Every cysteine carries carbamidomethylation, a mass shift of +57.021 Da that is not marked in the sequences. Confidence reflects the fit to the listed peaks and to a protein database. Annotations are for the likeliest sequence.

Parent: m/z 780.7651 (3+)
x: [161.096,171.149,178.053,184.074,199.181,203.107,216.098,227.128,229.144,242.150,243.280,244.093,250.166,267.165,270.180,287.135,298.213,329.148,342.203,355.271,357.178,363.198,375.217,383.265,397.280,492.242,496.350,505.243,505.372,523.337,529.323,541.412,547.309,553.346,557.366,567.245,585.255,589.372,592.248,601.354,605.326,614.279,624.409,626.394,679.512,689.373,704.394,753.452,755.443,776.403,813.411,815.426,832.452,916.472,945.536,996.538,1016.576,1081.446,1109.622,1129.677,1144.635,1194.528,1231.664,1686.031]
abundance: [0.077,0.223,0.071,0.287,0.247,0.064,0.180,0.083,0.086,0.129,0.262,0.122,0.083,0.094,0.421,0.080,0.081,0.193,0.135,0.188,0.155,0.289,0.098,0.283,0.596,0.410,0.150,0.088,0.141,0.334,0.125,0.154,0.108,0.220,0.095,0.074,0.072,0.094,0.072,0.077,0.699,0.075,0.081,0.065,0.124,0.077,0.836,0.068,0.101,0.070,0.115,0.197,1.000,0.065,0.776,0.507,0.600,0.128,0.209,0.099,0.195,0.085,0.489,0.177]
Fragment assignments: y3 +STR = 363.20; y4 +E = 492.24; y5 +I = 605.33; y6 +V = 704.39; y7 +Q = 832.45; y8 +L = 945.54; y9 +A = 1016.58; y10 +Q = 1144.64; y11 +S = 1231.66; b3 +VVA = 270.18; b4 +L = 383.27; b5 +I = 496.35; b6 +Q = 624.41; b7 +E = 753.45; b9 +NE = 996.54; b10 +I = 1109.62; y7-NH3 = 815.43; a2 = 171.15; a4 = 355.27; int(SQ) = 216.10; int(IQ) = 242.15; int(EN) = 244.09; int(SQA) = 287.14; int(ALI) = 298.21; int(VIE) = 342.20; int(NEI) = 357.18; int(VALI) = 397.28
Top hit: VVALIQENEISQALQVIESTR
Confidence in the match: near certain, 99%
Calculated monoisotopic mass: 2339.2696 Da; Precursor mass error: +1.6 ppm; Backbone bonds with an ion: 15 of 20; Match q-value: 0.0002; Protein: Signal recognition particle subunit SRP72 (LOC112296139, A9THX6); Protein positions: 73-93; Neutral mass: 2339.273 Da

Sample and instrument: Experimental condition: organism: Physcomitrella patens. Digestion protease: trypsin. MS/MS acquired on Q Exactive.